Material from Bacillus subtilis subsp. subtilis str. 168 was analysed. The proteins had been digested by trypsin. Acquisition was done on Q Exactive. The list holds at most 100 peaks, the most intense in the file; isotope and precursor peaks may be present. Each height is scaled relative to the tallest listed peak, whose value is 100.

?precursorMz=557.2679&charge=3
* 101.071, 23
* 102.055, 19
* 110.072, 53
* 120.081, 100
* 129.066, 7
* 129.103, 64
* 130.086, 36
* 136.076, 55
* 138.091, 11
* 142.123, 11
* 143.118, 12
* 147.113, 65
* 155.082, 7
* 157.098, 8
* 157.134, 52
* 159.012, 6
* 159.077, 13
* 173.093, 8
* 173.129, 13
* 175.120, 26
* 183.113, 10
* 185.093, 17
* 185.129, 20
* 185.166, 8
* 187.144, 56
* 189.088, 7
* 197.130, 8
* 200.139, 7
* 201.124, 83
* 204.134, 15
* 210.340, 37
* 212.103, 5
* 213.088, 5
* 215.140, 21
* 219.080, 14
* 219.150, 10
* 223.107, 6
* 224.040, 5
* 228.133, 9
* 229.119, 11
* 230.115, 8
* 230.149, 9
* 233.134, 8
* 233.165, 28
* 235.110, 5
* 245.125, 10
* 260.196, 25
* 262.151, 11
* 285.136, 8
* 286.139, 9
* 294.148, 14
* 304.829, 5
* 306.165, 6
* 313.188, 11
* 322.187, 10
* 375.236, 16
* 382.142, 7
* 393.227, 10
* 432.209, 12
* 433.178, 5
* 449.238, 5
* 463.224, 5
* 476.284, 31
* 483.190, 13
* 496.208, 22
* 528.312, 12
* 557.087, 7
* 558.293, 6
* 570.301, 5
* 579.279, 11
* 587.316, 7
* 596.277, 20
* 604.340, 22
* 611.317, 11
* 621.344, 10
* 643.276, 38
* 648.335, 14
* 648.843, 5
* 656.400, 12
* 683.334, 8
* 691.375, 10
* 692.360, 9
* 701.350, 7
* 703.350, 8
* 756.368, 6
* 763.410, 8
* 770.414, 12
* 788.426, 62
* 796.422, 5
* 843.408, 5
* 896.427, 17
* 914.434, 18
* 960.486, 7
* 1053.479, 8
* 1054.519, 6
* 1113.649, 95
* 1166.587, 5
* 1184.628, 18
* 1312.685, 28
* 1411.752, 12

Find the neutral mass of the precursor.
1668.782 Da = 3 × (m/z − 1.00728).

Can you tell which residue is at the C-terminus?
Residue: lysine (K).

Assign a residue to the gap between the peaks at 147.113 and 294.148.
Gap: 147.035 | Match: methionine (M) with oxidation | Residue mass: 147.035

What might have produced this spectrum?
{"TIFHAGDTALFSDM(+15.99)K": 0.99}

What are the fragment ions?
120.081 imm(F), 147.113 y1, 129.103 y1-H2O, 187.144 a2, 110.072 imm(H), 643.276 y5, 130.086 y1-NH3, 496.208 y4, 215.140 b2, 914.434 b9, 896.427 b9-H2O, 294.148 y2, 432.209 y4-CH4SO, 579.279 y5-CH4SO, 230.149 y2-CH4SO, 692.360 y6-CH4SO, 197.130 b2-H2O, 756.368 y6, 570.301 b5, 843.408 b8

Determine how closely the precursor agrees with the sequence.
Calc. m/z 557.2679, error +0.1 ppm.

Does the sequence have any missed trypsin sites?
The peptide contains none.

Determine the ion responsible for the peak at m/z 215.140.
The ion b2 gives the peak at m/z 215.140; it corresponds to the first 2 residues (TI), charge 1+.